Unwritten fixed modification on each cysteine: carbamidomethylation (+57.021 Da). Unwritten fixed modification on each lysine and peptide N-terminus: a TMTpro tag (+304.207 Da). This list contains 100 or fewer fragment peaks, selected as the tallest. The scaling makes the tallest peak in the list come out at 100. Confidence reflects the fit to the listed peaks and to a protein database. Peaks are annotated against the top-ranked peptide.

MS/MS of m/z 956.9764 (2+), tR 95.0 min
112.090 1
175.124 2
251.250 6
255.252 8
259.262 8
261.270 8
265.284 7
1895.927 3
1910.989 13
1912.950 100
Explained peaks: 1912.950 (precursor)
Top candidate: LSLQNCSLTEAGCR
Estimated confidence: low
Measured neutral mass: 1911.938 Da

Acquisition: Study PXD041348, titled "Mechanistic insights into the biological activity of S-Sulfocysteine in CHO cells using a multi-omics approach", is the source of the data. The biological material was derived from Cricetulus griseus. Experimental condition: run type: fraction series; strain: CHO-K1 GS; material: cells; extract: tryptic peptides, high pH reversed-phase fraction; fraction: fraction 4. Proteolysis was carried out with trypsin. Data were collected on timsTOF Pro.